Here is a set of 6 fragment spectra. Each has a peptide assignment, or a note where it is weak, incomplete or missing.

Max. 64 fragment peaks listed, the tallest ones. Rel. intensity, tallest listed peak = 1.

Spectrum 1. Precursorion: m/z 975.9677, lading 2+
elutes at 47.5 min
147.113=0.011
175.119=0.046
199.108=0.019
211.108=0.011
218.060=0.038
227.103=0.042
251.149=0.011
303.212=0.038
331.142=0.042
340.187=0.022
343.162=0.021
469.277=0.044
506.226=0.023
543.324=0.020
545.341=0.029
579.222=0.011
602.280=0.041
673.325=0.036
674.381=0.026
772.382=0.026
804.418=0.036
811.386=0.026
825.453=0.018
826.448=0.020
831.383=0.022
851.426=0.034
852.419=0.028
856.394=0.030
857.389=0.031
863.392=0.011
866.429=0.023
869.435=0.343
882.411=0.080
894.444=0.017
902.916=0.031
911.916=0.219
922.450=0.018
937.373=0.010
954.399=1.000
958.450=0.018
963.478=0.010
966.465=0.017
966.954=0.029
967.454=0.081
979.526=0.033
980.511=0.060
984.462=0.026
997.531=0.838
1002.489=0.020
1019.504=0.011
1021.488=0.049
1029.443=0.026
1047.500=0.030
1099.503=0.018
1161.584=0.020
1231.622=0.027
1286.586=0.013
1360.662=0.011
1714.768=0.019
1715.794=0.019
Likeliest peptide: C(cam)GLPEIFDPPEELERK with a sodium ion in place of a proton (+21.982 Da); the site is not settled
Estimated probability: 90%
Alternatives: none close
Protein match: NAD-dependent protein deacylase sirtuin-6 (SIRT6, Q8N6T7)
Labelled peaks:
147.113=0.011 = y1
175.119=0.046 = none
199.108=0.019 = int(PE-CO)
211.108=0.011 = none
218.060=0.038 = b2
227.103=0.042 = int(PE)
251.149=0.011 = none
303.212=0.038 = y2
331.142=0.042 = b3
340.187=0.022 = none
343.162=0.021 = none
469.277=0.044 = none
506.226=0.023 = none
543.324=0.020 = none
545.341=0.029 = y4
579.222=0.011 = b5
602.280=0.041 = none
673.325=0.036 = none
674.381=0.026 = y5
772.382=0.026 = none
804.418=0.036 = none
811.386=0.026 = none
825.453=0.018 = none
826.448=0.020 = none
831.383=0.022 = none
851.426=0.034 = none
852.419=0.028 = none
856.394=0.030 = none
857.389=0.031 = none
863.392=0.011 = none
866.429=0.023 = none
869.435=0.343 = none
882.411=0.080 = none
894.444=0.017 = none
902.916=0.031 = b15^2
911.916=0.219 = none
922.450=0.018 = none
937.373=0.010 = none
954.399=1.000 = b8
958.450=0.018 = none
963.478=0.010 = none
966.465=0.017 = none
966.954=0.029 = parent-H2O^2
967.454=0.081 = parent-NH3^2
979.526=0.033 = y8-H2O
980.511=0.060 = y8-NH3
984.462=0.026 = none
997.531=0.838 = y8
1002.489=0.020 = none
1019.504=0.011 = none
1021.488=0.049 = none
1029.443=0.026 = none
1047.500=0.030 = none
1099.503=0.018 = none
1161.584=0.020 = none
1231.622=0.027 = none
1286.586=0.013 = none
1360.662=0.011 = none
1714.768=0.019 = none
1715.794=0.019 = none

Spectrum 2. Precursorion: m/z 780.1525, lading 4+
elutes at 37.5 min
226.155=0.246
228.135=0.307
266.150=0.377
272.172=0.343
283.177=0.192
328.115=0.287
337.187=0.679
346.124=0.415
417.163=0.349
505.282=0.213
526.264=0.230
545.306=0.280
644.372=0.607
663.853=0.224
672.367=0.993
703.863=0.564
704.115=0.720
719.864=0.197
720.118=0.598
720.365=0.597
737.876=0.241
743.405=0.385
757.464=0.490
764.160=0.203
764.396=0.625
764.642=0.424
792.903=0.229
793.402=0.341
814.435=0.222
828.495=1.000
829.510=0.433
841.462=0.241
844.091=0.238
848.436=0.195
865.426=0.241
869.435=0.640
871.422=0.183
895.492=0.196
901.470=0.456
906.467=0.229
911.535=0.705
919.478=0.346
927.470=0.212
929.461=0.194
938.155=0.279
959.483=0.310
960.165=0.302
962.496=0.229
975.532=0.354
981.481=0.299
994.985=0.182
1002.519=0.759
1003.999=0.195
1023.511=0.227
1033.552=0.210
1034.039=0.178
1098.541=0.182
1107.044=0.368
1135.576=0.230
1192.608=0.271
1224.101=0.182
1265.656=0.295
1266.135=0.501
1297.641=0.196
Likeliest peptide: (cam)-GLAPKFDTTFESARPTQTHM(ox)ALVQLER
Estimated probability: 25%
Alternatives: GLAPK(cam)FDTTFESARPTQTHM(ox)ALVQLER (confidence 5%); anything else (confidence 70%)
Too few site-determining ions to place the modification firmly.
Labelled peaks, assuming the first:
226.155=0.246 = none
228.135=0.307 = b2
266.150=0.377 = none
272.172=0.343 = none
283.177=0.192 = none
328.115=0.287 = none
337.187=0.679 = none
346.124=0.415 = none
417.163=0.349 = none
505.282=0.213 = none
526.264=0.230 = none
545.306=0.280 = y4
644.372=0.607 = y5
663.853=0.224 = none
672.367=0.993 = none
703.863=0.564 = none
704.115=0.720 = none
719.864=0.197 = none
720.118=0.598 = none
720.365=0.597 = none
737.876=0.241 = none
743.405=0.385 = none
757.464=0.490 = y6
764.160=0.203 = none
764.396=0.625 = none
764.642=0.424 = none
792.903=0.229 = none
793.402=0.341 = none
814.435=0.222 = none
828.495=1.000 = y7
829.510=0.433 = none
841.462=0.241 = none
844.091=0.238 = none
848.436=0.195 = none
865.426=0.241 = y22^3
869.435=0.640 = none
871.422=0.183 = none
895.492=0.196 = none
901.470=0.456 = none
906.467=0.229 = none
911.535=0.705 = y8-CH4SO
919.478=0.346 = none
927.470=0.212 = none
929.461=0.194 = none
938.155=0.279 = none
959.483=0.310 = none
960.165=0.302 = none
962.496=0.229 = none
975.532=0.354 = y8
981.481=0.299 = none
994.985=0.182 = b18-NH3^2
1002.519=0.759 = none
1003.999=0.195 = none
1023.511=0.227 = none
1033.552=0.210 = none
1034.039=0.178 = none
1098.541=0.182 = none
1107.044=0.368 = y19-H2O^2
1135.576=0.230 = b10
1192.608=0.271 = none
1224.101=0.182 = y21^2
1265.656=0.295 = none
1266.135=0.501 = none
1297.641=0.196 = y22^2

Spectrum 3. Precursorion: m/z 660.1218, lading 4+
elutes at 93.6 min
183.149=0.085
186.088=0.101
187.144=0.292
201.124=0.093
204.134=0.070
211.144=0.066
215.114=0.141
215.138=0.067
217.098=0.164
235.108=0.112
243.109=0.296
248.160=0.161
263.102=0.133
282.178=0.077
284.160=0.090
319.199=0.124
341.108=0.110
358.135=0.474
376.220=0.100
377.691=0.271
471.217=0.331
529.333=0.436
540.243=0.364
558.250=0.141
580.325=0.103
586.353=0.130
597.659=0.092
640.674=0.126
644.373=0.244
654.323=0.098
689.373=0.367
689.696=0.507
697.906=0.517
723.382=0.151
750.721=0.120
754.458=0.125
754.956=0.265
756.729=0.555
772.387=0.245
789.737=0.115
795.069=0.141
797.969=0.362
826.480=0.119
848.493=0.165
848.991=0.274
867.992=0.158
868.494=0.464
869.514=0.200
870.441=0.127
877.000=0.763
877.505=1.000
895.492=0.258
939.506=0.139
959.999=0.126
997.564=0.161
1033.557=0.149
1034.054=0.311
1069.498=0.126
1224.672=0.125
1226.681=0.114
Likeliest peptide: (cam)-NADLSITLGTSLQIRPSGNLPLATK
Estimated probability: 85%
Alternatives: anything else (confidence 15%)
Error: +3.2 ppm
Protein match: NAD-dependent protein deacylase sirtuin-6 (SIRT6, Q8N6T7)
Order not shown by the fragments: N1-A2, I6-T7, Q13-R15, P16-L20, P21-L22, T24-K25
Labelled peaks:
183.149=0.085 = int(LP-CO)
186.088=0.101 = none
187.144=0.292 = int(IT-CO)
201.124=0.093 = int(LS)
204.134=0.070 = none
211.144=0.066 = int(LP)
215.114=0.141 = a2
215.138=0.067 = int(IT)
217.098=0.164 = none
235.108=0.112 = none
243.109=0.296 = b2
248.160=0.161 = y2
263.102=0.133 = none
282.178=0.077 = none
284.160=0.090 = none
319.199=0.124 = y3
341.108=0.110 = b3-NH3
358.135=0.474 = b3
376.220=0.100 = none
377.691=0.271 = none
471.217=0.331 = b4
529.333=0.436 = y5
540.243=0.364 = b5-H2O
558.250=0.141 = b5
580.325=0.103 = none
586.353=0.130 = none
597.659=0.092 = none
640.674=0.126 = none
644.373=0.244 = none
654.323=0.098 = none
689.373=0.367 = none
689.696=0.507 = none
697.906=0.517 = y13^2
723.382=0.151 = none
750.721=0.120 = none
754.458=0.125 = y14^2
754.956=0.265 = none
756.729=0.555 = none
772.387=0.245 = b7
789.737=0.115 = none
795.069=0.141 = none
797.969=0.362 = y15^2
826.480=0.119 = none
848.493=0.165 = y16^2
848.991=0.274 = y16^2 M+1
867.992=0.158 = y17-H2O^2
868.494=0.464 = y17-NH3^2
869.514=0.200 = none
870.441=0.127 = none
877.000=0.763 = y17^2
877.505=1.000 = y17^2 M+1
895.492=0.258 = none
939.506=0.139 = none
959.999=0.126 = none
997.564=0.161 = y10
1033.557=0.149 = none
1034.054=0.311 = none
1069.498=0.126 = none
1224.672=0.125 = none
1226.681=0.114 = none

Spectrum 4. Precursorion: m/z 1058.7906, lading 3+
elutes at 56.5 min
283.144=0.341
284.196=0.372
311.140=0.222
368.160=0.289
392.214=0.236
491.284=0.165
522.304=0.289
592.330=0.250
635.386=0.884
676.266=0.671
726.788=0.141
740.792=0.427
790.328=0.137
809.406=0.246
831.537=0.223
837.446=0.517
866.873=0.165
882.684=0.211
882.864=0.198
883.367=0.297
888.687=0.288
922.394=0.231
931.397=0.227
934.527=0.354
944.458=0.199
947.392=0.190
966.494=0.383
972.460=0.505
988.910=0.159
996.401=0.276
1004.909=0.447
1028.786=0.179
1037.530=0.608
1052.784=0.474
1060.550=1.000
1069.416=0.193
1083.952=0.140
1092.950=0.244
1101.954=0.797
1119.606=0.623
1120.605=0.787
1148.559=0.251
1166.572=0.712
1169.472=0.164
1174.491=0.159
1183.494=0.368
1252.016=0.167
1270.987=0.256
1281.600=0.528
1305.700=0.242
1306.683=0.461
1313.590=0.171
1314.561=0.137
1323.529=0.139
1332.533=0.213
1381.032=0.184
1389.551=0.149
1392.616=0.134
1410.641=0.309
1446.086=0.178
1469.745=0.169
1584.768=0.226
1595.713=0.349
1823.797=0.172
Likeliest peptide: ALVLDC(cam)HYPEDEVGQEDEAESDIFSIR, carrying a calcium ion in place of two protons (+37.947 Da) at an undetermined site
Estimated probability: 90%
Alternatives: none close
Protein match: Complement component 1 Q subcomponent-binding protein, mitochondrial (C1QBP, Q07021)
Labelled peaks:
283.144=0.341 = none
284.196=0.372 = b3
311.140=0.222 = none
368.160=0.289 = none
392.214=0.236 = none
491.284=0.165 = none
522.304=0.289 = y4
592.330=0.250 = none
635.386=0.884 = y5
676.266=0.671 = b11^2
726.788=0.141 = none
740.792=0.427 = b12^2
790.328=0.137 = b13^2
809.406=0.246 = b7
831.537=0.223 = none
837.446=0.517 = y7
866.873=0.165 = none
882.684=0.211 = none
882.864=0.198 = b15^2
883.367=0.297 = b15^2 M+1
888.687=0.288 = none
922.394=0.231 = none
931.397=0.227 = none
934.527=0.354 = none
944.458=0.199 = none
947.392=0.190 = b16^2
966.494=0.383 = y8
972.460=0.505 = b8
988.910=0.159 = y17^2
996.401=0.276 = b17-NH3^2
1004.909=0.447 = b17^2
1028.786=0.179 = none
1037.530=0.608 = y9
1052.784=0.474 = parent-H2O^3
1060.550=1.000 = none
1069.416=0.193 = b18^2
1083.952=0.140 = none
1092.950=0.244 = y19-H2O^2
1101.954=0.797 = y19^2
1119.606=0.623 = none
1120.605=0.787 = none
1148.559=0.251 = y10-H2O
1166.572=0.712 = y10
1169.472=0.164 = b20^2
1174.491=0.159 = y20-H2O^2
1183.494=0.368 = y20^2
1252.016=0.167 = y21^2
1270.987=0.256 = none
1281.600=0.528 = y11
1305.700=0.242 = none
1306.683=0.461 = none
1313.590=0.171 = none
1314.561=0.137 = none
1323.529=0.139 = y22-NH3^2
1332.533=0.213 = none
1381.032=0.184 = y23-NH3^2
1389.551=0.149 = y23^2
1392.616=0.134 = y12-H2O
1410.641=0.309 = y12
1446.086=0.178 = y24^2
1469.745=0.169 = none
1584.768=0.226 = none
1595.713=0.349 = y14
1823.797=0.172 = y16

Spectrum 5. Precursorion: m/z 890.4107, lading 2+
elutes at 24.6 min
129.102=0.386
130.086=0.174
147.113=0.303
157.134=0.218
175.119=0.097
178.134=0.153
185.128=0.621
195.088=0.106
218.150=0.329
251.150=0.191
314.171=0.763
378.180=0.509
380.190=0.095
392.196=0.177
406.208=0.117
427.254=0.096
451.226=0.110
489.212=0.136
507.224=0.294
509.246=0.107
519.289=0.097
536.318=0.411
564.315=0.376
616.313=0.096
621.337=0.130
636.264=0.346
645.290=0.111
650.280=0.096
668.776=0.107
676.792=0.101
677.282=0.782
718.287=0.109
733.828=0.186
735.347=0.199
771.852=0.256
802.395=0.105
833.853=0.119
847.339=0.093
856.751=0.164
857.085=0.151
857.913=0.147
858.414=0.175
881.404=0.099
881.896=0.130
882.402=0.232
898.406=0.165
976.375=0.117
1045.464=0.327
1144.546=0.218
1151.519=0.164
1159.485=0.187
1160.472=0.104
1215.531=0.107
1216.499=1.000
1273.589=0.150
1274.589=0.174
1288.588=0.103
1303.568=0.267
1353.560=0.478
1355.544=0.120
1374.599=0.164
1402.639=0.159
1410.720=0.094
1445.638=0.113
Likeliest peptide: LAELHGNM(diox)FVEEC(cam)AK
Estimated probability: 85%
Alternatives: anything else (confidence 15%)
Error: +5.7 ppm
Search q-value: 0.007
Protein match: NAD-dependent protein deacylase sirtuin-6 (SIRT6, Q8N6T7)
Order not shown by the fragments: L1-A2, N7-M8, F9-V10
Labelled peaks:
129.102=0.386 = y1-H2O
130.086=0.174 = y1-NH3
147.113=0.303 = y1
157.134=0.218 = a2
175.119=0.097 = none
178.134=0.153 = none
185.128=0.621 = b2
195.088=0.106 = int(HG)
218.150=0.329 = y2
251.150=0.191 = int(LH)
314.171=0.763 = b3
378.180=0.509 = y3
380.190=0.095 = int(ELH)
392.196=0.177 = none
406.208=0.117 = none
427.254=0.096 = b4
451.226=0.110 = none
489.212=0.136 = y4-H2O
507.224=0.294 = y4
509.246=0.107 = none
519.289=0.097 = none
536.318=0.411 = a5
564.315=0.376 = b5
616.313=0.096 = none
621.337=0.130 = b6
636.264=0.346 = y5
645.290=0.111 = none
650.280=0.096 = none
668.776=0.107 = y11-NH3^2
676.792=0.101 = none
677.282=0.782 = y11^2
718.287=0.109 = none
733.828=0.186 = y12^2
735.347=0.199 = none
771.852=0.256 = none
802.395=0.105 = none
833.853=0.119 = none
847.339=0.093 = none
856.751=0.164 = none
857.085=0.151 = none
857.913=0.147 = none
858.414=0.175 = none
881.404=0.099 = parent-H2O^2
881.896=0.130 = parent-NH3^2
882.402=0.232 = y7
898.406=0.165 = b8
976.375=0.117 = none
1045.464=0.327 = none
1144.546=0.218 = b10
1151.519=0.164 = none
1159.485=0.187 = y9
1160.472=0.104 = none
1215.531=0.107 = none
1216.499=1.000 = y10
1273.589=0.150 = b11
1274.589=0.174 = b11 M+1
1288.588=0.103 = none
1303.568=0.267 = none
1353.560=0.478 = y11
1355.544=0.120 = none
1374.599=0.164 = none
1402.639=0.159 = b12
1410.720=0.094 = none
1445.638=0.113 = none

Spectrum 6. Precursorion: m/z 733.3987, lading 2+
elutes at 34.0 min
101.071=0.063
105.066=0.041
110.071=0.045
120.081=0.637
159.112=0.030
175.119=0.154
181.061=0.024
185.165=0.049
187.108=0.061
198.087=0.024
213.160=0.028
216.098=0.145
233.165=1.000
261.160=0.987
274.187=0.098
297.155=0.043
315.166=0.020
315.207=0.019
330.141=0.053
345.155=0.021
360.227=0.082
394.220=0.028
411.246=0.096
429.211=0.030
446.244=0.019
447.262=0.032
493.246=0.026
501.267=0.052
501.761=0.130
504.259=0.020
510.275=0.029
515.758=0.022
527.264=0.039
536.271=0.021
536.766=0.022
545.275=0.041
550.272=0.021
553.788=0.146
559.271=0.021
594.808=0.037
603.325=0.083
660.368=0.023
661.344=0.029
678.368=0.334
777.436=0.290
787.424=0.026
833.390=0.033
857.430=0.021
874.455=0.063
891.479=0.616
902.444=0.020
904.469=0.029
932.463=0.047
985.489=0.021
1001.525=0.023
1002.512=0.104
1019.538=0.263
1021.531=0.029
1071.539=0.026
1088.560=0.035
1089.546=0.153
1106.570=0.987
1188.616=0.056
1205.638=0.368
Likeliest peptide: FLVSQNVD(-h2o)GLHVR
Estimated probability: 85%
Alternatives: anything else (confidence 15%)
Error: -0.6 ppm
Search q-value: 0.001
Protein match: NAD-dependent protein deacylase sirtuin-6 (SIRT6, Q8N6T7)
Order not shown by the fragments: F1-L2, D8-L10
Labelled peaks:
101.071=0.063 = immonium Q
105.066=0.041 = none
110.071=0.045 = immonium H
120.081=0.637 = immonium F
159.112=0.030 = int(VS-CO)
175.119=0.154 = y1
181.061=0.024 = none
185.165=0.049 = int(LV-CO)
187.108=0.061 = int(VS)
198.087=0.024 = int(SQ-H2O)
213.160=0.028 = int(LV)
216.098=0.145 = int(SQ)
233.165=1.000 = a2
261.160=0.987 = b2
274.187=0.098 = y2
297.155=0.043 = int(VSQ-H2O)
315.166=0.020 = int(VSQ)
315.207=0.019 = none
330.141=0.053 = int(SQN)
345.155=0.021 = none
360.227=0.082 = b3
394.220=0.028 = y3-NH3
411.246=0.096 = y3
429.211=0.030 = int(VSQN)
446.244=0.019 = y8^2
447.262=0.032 = b4
493.246=0.026 = none
501.267=0.052 = y9-H2O^2
501.761=0.130 = y9-NH3^2
504.259=0.020 = none
510.275=0.029 = y9^2
515.758=0.022 = none
527.264=0.039 = none
536.271=0.021 = none
536.766=0.022 = none
545.275=0.041 = y10-NH3^2
550.272=0.021 = none
553.788=0.146 = y10^2
559.271=0.021 = none
594.808=0.037 = y11-NH3^2
603.325=0.083 = y11^2
660.368=0.023 = none
661.344=0.029 = y6-NH3
678.368=0.334 = y6
777.436=0.290 = y7
787.424=0.026 = none
833.390=0.033 = none
857.430=0.021 = none
874.455=0.063 = y8-NH3
891.479=0.616 = y8
902.444=0.020 = none
904.469=0.029 = none
932.463=0.047 = none
985.489=0.021 = none
1001.525=0.023 = y9-H2O
1002.512=0.104 = y9-NH3
1019.538=0.263 = y9
1021.531=0.029 = none
1071.539=0.026 = none
1088.560=0.035 = y10-H2O
1089.546=0.153 = y10-NH3
1106.570=0.987 = y10
1188.616=0.056 = y11-NH3
1205.638=0.368 = y11

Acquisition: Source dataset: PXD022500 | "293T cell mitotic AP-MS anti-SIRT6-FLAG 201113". Sample source (organism): Homo sapiens. Conditions of this sample: strain: HEK293T; material: cells; treatment: paclitaxel (mitotic arrest); time: mitosis; medium: DMEM with 10% fetal bovine serum; extract: anti-FLAG immunoprecipitation, in-gel digest. The digestion used trypsin. The fragmentation method was HCD, and the measurements were made on Q Exactive HF.